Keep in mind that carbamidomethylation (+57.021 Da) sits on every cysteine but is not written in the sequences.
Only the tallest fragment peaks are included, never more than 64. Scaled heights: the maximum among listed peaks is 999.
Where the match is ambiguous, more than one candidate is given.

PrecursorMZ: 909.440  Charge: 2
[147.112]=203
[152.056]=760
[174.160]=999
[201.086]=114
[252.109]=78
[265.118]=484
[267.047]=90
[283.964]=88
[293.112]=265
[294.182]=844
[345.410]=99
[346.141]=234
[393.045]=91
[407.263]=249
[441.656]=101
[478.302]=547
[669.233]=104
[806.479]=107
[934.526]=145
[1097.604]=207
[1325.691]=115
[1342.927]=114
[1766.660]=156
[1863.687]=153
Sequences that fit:
  EYAENNYQQTVAIFK - 0.99
Elemental formula: C82H120N20O27
Calculated monoisotopic mass: 1816.8632 Da
Intensity explained: 55%
Protein: K Homology domain-containing protein (vgln-1, Q17832)
Taxon: Caenorhabditis elegans
Residues whose order the peaks leave open: E1-Y2, A3-E4, Q9-V11
Ions assigned: 147.112 -> y1, 294.182 -> y2, 407.263 -> y3, 478.302 -> y4, 806.479 -> y7, 934.526 -> y8, 1097.604 -> y9, 1325.691 -> y11, 293.112 -> b2, 346.141 -> b3-18, 265.118 -> a2, 201.086 -> int(AE)

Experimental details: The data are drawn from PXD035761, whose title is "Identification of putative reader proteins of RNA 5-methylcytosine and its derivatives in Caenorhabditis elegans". Species of origin: Caenorhabditis elegans. RNA pulldown study to find proteins that read 5-methylcytosine (m5C) and its oxidised derivatives (hm5C, hm5Cm, f5C) in C. elegans. Biotinylated RNA baits carrying modified cytosines in single-strand, double-strand and loop contexts were incubated with whole-worm lysates from gravid adults, with beads-only and unmodified-C baits as controls, in biological triplicate. Experimental condition: material: whole worm lysate, RNA bait pulldown; time: gravid adult; medium: NGM plates with E. coli HB101. Digest: trypsin. Spectrometer: Q Exactive. Multiply charged fragments may be listed at their singly charged m/z, since the data were charge-deconvoluted.